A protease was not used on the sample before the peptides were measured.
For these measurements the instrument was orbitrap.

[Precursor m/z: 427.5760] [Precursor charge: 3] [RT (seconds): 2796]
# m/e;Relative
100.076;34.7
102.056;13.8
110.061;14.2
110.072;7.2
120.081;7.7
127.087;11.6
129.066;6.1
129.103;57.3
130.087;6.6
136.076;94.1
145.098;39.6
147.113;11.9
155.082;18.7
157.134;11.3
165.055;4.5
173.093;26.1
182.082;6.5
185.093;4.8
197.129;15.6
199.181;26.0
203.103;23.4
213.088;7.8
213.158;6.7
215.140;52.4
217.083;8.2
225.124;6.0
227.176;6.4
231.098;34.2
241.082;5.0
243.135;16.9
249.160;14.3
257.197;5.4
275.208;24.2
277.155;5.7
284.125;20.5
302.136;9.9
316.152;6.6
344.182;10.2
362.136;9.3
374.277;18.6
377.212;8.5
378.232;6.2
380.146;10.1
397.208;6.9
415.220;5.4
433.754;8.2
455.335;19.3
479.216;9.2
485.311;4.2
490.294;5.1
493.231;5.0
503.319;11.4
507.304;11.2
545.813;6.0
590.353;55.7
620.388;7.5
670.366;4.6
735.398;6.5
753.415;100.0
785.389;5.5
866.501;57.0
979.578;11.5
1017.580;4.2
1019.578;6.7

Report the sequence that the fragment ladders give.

Precursor m/z 427.5760, charge 3+, neutral mass 1279.706 Da.

With water plus a proton (19.018) as the starting point, the y ladder from the C-terminus reads:
y1 147.113: +128.095 = K
y2 275.208: +128.095 = K
y3 374.277: +99.069 = V
y4 503.319: +129.042 = E
y5 590.353: +87.034 = S
y6 753.415: +163.062 = Y
y7 866.501: +113.086 = L/I
y8 979.578: +113.077 = L/I
MH+ minus the last y ion: 301.14 = a gap, not read here

Series: b; read from: N-terminus; start: a proton (1.007):
b2 173.093: +172.086 = possibly A + T (order not shown)
b3 302.136: +129.043 = E
b4 415.220: +113.084 = L/I

What the steps support is [172.086]ELLYSEVKK; they leave the rest open. Mass does not tell L from I, so L stands for either.

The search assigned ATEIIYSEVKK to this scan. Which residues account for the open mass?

- AT: calculated 172.085, observed 172.086
Calculated mass 1279.702 Da; observed 1279.706 Da.

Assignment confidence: 0.99
Ion assignments: 753.415: y6, 136.076: immonium Y, 129.103: y1-H2O, 866.501: y7, 590.353: y5, 215.140: internal EI-CO, 145.098: a2, 231.098: internal TE, 173.093: b2, 199.181: internal II-CO, 275.208: y2, 203.103: internal TE-CO, 284.125: b3-H2O, 155.082: b2-H2O, 374.277: y3, 243.135: internal EI, 249.160: internal IY-CO, 102.056: immonium E, 147.113: y1, 979.578: y8, 503.319: y4, 344.182: internal TEI, 380.146: internal YSE, 302.136: b3, 362.136: internal YSE-H2O, 479.216: internal YSEV, 377.212: y6^2, 433.754: y7^2, 217.083: internal SE, 213.088: internal TE-H2O, 397.208: b4-H2O, 130.087: y1-NH3, 316.152: internal SEV, 735.398: y6-H2O, 227.176: internal II, 225.124: internal EI-H2O, 545.813: y9-H2O^2, 277.155: internal IY, 415.220: b4, 257.197: y2-H2O, 490.294: y8^2, 493.231: internal IYSE, 485.311: y4-H2O